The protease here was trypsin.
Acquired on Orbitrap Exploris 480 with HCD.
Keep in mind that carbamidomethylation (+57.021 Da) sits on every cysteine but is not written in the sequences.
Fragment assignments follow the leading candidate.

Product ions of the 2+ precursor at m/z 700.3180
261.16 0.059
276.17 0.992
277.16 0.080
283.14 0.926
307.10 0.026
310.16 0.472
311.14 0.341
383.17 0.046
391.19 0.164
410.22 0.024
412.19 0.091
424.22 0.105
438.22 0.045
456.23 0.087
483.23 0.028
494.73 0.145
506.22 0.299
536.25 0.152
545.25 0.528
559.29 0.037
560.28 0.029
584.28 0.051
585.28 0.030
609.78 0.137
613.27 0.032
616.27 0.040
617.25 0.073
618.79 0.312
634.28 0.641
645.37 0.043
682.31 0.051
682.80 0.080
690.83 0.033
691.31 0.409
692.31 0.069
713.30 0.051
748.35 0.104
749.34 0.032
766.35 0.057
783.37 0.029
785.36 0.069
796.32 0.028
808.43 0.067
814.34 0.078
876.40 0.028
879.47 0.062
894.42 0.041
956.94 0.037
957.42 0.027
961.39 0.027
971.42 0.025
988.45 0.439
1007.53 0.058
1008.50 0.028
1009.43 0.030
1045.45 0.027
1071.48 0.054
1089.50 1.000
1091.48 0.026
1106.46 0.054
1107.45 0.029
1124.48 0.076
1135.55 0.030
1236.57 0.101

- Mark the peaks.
  276.17 = y2, 283.14 = a2, 311.14 = b2, 391.19 = y3, 412.19 = b3, 438.22 = int. TK[+226.0776]-H2O, 456.23 = int. TK[+226.0776], 494.73 = y6^2+, 506.22 = y4, 536.25 = y7-H2O^2+, 545.25 = y7^2+, 584.28 = int. TK[+226.0776]Q, 609.78 = y8-H2O^2+, 613.27 = b8^2+, 616.27 = y5-H2O, 617.25 = y5-NH3, 618.79 = y8^2+, 634.28 = y5, 691.31 = parent-H2O^2+, 713.30 = int. K[+226.0776]QDD, 748.35 = b4-H2O, 749.34 = b4-NH3, 766.35 = b4, 876.40 = b5-H2O, 894.42 = b5, 971.42 = y6-NH3, 988.45 = y6, 1071.48 = y7-H2O, 1089.50 = y7, 1106.46 = b7-H2O, 1107.45 = b7-NH3, 1124.48 = b7, 1236.57 = y8

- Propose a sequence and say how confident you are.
  YFTK[+226.0776]QDDTR
Confidence: 0.90

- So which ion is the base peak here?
  The signal at m/z 1089.50 corresponds to y7, namely the last 7 residues (TKQDDTR), charge 1+.

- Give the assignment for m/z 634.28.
  At m/z 634.28: y5, corresponding to the last 5 residues (QDDTR), charge 1+.

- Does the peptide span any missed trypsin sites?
  It has none.